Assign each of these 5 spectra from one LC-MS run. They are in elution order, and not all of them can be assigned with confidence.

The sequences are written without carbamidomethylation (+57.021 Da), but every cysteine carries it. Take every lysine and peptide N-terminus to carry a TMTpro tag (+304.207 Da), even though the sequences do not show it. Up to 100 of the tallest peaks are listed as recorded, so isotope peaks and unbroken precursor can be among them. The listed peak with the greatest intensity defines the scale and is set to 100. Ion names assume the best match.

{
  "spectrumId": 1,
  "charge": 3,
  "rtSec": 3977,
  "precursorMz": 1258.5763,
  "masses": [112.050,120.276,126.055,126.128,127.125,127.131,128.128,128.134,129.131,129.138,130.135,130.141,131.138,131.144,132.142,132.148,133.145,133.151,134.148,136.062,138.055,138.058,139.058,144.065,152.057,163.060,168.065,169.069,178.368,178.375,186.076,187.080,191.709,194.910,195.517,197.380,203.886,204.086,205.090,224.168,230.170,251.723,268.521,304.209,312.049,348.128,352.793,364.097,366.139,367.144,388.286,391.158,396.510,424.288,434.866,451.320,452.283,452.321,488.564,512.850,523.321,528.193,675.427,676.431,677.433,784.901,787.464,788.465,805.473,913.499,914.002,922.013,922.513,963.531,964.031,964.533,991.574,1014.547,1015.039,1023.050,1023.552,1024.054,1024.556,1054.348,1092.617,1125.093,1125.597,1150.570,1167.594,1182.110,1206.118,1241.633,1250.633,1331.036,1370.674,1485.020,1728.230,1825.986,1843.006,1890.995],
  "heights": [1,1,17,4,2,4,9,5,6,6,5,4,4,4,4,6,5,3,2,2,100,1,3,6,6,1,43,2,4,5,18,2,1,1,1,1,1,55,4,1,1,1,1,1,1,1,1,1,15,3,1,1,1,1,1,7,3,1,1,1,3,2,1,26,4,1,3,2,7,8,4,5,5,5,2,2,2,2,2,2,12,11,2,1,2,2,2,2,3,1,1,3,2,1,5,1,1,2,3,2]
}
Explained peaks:
451.320  y1
676.431  y3
805.473  y4
991.574  y6
1092.617  y7
452.283  b1
523.321  b2
1167.594  b8
787.464  y4-H2O
1150.570  b8-NH3
424.288  a1
138.055  HexNAc fragment
144.065  HexNAc fragment
168.065  HexNAc-2H2O
186.076  HexNAc-H2O
204.086  HexNAc
366.139  HexHexNAc
528.193  Hex2HexNAc
922.013  Y0 2+
1023.552  Y1 2+
1125.093  Y2 2+
1206.118  Y3 2+
1843.006  Y0
126.128  reporter
127.125  reporter
127.131  reporter
128.128  reporter
128.134  reporter
129.131  reporter
129.138  reporter
130.135  reporter
130.141  reporter
131.138  reporter
131.144  reporter
132.142  reporter
132.148  reporter
133.145  reporter
133.151  reporter
134.148  reporter
139.058  HexNAc fragment iso1
169.069  HexNAc-2H2O iso1
187.080  HexNAc-H2O iso1
205.090  HexNAc iso1
367.144  HexHexNAc iso1
452.321  y1 iso1
677.433  y3 iso1
788.465  y4-H2O iso1
922.513  Y0 2+ iso1
1024.054  Y1 2+ iso1
1024.556  Y1 2+ iso2
1125.597  Y2 2+ iso1
Ranking:
#1 FANNTSVEPQK, glycosylated (about 1931 Da of glycan, composition uncertain) (90%)
Neutral mass: 3772.707 Da

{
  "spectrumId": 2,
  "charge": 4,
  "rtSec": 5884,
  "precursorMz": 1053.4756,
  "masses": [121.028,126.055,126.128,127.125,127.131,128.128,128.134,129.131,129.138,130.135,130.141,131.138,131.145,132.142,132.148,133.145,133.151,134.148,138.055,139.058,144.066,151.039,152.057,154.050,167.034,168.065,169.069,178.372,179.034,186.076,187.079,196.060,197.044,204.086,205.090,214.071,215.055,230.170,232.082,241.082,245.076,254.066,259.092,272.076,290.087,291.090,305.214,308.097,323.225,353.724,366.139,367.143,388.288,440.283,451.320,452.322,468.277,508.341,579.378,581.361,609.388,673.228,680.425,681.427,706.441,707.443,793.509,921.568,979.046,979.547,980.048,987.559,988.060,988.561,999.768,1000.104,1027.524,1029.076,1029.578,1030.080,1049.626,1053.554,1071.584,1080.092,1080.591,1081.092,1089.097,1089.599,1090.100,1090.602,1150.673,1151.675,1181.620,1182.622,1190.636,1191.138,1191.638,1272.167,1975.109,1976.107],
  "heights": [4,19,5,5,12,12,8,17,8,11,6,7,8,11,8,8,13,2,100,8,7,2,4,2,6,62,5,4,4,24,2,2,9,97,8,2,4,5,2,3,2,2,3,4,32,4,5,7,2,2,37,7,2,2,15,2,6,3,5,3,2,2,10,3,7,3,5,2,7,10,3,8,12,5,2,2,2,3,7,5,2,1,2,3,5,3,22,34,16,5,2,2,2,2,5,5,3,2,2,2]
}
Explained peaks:
451.320  y1
579.378  y2
680.425  y3
793.509  y4
921.568  y5
1049.626  y6
1150.673  y7
468.277  b1
581.361  b2
1181.620  b7
440.283  a1
138.055  HexNAc fragment
144.066  HexNAc fragment
168.065  HexNAc-2H2O
186.076  HexNAc-H2O
204.086  HexNAc
290.087  NeuGc-H2O
308.097  NeuGc
366.139  HexHexNAc
987.559  Y0 2+
1089.097  Y1 2+
1190.636  Y2 2+
305.214  cleaved tag
126.128  reporter
127.125  reporter
127.131  reporter
128.128  reporter
128.134  reporter
129.131  reporter
129.138  reporter
130.135  reporter
130.141  reporter
131.138  reporter
131.145  reporter
132.142  reporter
132.148  reporter
133.145  reporter
133.151  reporter
134.148  reporter
139.058  HexNAc fragment iso1
169.069  HexNAc-2H2O iso1
187.079  HexNAc-H2O iso1
205.090  HexNAc iso1
291.090  NeuGc-H2O iso1
367.143  HexHexNAc iso1
452.322  y1 iso1
681.427  y3 iso1
988.060  Y0 2+ iso1
988.561  Y0 2+ iso2
1089.599  Y1 2+ iso1
1090.100  Y1 2+ iso2
1090.602  Y1 2+ iso3
1151.675  y7 iso1
1182.622  b7 iso1
1191.138  Y2 2+ iso1
1191.638  Y2 2+ iso2
Ranking:
#1 YLN[Glycan:HexNAc4Hex5NeuGc2]ETQQLTQK (90%)
Neutral mass: 4209.873 Da

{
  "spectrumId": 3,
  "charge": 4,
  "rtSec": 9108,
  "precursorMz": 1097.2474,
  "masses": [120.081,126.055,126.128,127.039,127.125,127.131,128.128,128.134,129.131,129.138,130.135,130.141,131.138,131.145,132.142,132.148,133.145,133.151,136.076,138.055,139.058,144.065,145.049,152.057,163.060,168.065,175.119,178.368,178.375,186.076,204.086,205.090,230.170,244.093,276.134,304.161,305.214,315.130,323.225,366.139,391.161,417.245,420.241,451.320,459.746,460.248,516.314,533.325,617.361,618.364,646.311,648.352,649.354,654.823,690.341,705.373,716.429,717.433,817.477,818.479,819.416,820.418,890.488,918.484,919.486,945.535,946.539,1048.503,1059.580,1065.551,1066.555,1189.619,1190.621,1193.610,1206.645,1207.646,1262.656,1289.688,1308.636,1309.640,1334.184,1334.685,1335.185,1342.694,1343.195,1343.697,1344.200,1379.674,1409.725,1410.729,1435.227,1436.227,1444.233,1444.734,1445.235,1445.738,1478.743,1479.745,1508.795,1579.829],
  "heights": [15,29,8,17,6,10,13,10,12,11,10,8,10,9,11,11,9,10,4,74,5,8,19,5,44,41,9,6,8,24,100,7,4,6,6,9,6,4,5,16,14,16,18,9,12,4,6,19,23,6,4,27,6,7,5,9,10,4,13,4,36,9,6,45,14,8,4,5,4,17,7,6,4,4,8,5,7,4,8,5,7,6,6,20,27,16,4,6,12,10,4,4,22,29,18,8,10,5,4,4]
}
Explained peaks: no ion series assigned
Ranking: no reliable match
Neutral mass: 4384.960 Da

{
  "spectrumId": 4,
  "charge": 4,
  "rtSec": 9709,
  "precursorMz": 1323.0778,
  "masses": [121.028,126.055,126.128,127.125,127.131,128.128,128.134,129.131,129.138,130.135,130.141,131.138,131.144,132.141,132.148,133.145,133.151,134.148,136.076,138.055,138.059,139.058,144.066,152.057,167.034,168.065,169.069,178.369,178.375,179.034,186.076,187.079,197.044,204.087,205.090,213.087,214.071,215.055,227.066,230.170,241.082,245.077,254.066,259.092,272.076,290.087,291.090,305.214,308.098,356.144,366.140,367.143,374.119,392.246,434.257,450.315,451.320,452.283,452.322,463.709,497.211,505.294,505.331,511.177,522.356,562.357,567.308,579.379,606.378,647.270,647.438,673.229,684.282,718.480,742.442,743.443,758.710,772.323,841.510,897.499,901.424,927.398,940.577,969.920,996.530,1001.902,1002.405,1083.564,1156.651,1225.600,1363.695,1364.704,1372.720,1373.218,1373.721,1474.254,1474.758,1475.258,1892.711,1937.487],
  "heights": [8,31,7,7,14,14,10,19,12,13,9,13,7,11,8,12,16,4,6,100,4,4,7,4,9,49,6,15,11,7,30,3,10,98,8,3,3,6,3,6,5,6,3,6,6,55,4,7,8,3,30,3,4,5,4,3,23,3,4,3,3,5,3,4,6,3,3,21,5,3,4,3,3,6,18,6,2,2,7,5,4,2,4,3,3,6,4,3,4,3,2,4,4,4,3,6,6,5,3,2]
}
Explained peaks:
451.320  y1
522.356  y2
579.379  y3
742.442  y4
841.510  y5
940.577  y6
1156.651  y8
392.246  b1
505.331  b2
606.378  b3
996.530  b6
1083.564  b7
562.357  y3-NH3
138.055  HexNAc fragment
144.066  HexNAc fragment
168.065  HexNAc-2H2O
186.076  HexNAc-H2O
204.087  HexNAc
290.087  NeuGc-H2O
308.098  NeuGc
366.140  HexHexNAc
1372.720  Y0 2+
1474.254  Y1 2+
136.076  imm(Y)
305.214  cleaved tag
126.128  reporter
127.125  reporter
127.131  reporter
128.128  reporter
128.134  reporter
129.131  reporter
129.138  reporter
130.135  reporter
130.141  reporter
131.138  reporter
131.144  reporter
132.141  reporter
132.148  reporter
133.145  reporter
133.151  reporter
134.148  reporter
139.058  HexNAc fragment iso1
169.069  HexNAc-2H2O iso1
187.079  HexNAc-H2O iso1
205.090  HexNAc iso1
291.090  NeuGc-H2O iso1
367.143  HexHexNAc iso1
452.322  y1 iso1
743.443  y4 iso1
1373.218  Y0 2+ iso1
1373.721  Y0 2+ iso2
1474.758  Y1 2+ iso1
1475.258  Y1 2+ iso2
Ranking:
#1 SLTFN[Glycan:HexNAc4Hex5NeuGc3]ESYQDVSEVVYGAK at M+1 (90%)
Neutral mass: 5288.282 Da (M+1 peak)

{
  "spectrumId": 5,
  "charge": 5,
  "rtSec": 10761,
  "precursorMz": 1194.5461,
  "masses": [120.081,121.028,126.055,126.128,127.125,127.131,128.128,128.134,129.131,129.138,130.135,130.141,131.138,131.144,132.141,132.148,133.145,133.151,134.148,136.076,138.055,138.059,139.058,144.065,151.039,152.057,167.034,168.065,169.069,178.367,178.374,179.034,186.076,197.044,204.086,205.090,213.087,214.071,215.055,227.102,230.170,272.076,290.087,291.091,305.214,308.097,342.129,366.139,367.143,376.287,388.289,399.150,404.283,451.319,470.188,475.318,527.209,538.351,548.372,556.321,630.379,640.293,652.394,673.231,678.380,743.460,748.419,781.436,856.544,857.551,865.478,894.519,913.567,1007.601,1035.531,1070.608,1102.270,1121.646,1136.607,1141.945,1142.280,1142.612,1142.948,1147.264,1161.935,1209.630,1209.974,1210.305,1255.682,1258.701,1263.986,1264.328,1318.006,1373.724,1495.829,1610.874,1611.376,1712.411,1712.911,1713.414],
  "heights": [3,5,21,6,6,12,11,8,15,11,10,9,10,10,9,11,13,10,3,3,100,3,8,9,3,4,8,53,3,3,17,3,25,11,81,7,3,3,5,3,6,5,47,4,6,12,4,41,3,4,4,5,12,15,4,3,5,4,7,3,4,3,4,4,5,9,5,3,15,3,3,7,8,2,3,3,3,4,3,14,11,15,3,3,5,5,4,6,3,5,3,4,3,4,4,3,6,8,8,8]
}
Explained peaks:
451.319  y1
538.351  y2
652.394  y3
781.436  y4
894.519  y5
1007.601  y6
1121.646  y7
1258.701  y8
1373.724  y9
1070.608  y15 2+
865.478  b5
138.055  HexNAc fragment
144.065  HexNAc fragment
168.065  HexNAc-2H2O
186.076  HexNAc-H2O
204.086  HexNAc
290.087  NeuGc-H2O
308.097  NeuGc
366.139  HexHexNAc
1141.945  Y1 3+
1209.630  Y2 3+
1610.874  Y0 2+
1712.411  Y1 2+
120.081  imm(F)
305.214  cleaved tag
126.128  reporter
127.125  reporter
127.131  reporter
128.128  reporter
128.134  reporter
129.131  reporter
129.138  reporter
130.135  reporter
130.141  reporter
131.138  reporter
131.144  reporter
132.141  reporter
132.148  reporter
133.145  reporter
133.151  reporter
134.148  reporter
139.058  HexNAc fragment iso1
169.069  HexNAc-2H2O iso1
205.090  HexNAc iso1
291.091  NeuGc-H2O iso1
367.143  HexHexNAc iso1
1142.280  Y1 3+ iso1
1142.612  Y1 3+ iso2
1142.948  Y1 3+ iso3
1209.974  Y2 3+ iso1
1210.305  Y2 3+ iso2
1611.376  Y0 2+ iso1
1712.911  Y1 2+ iso1
1713.414  Y1 2+ iso2
Ranking:
#1 AFEN[Glycan:HexNAc5Hex5NeuGc3]VTDLQWLILDHNLLENSK at M+1 (90%)
Neutral mass: 5967.694 Da (M+1 peak)

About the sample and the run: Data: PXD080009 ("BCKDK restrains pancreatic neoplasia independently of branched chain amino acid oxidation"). The sample comes from Mus musculus. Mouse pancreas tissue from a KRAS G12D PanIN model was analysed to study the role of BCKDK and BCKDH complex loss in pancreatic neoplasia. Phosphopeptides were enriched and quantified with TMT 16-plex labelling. Experimental condition: material: pancreas tissue; extract: phosphopeptide enrichment (Fe-NTA). The proteins had been digested by trypsin. The spectra come from Orbitrap Fusion Lumos, and fragmentation was by HCD.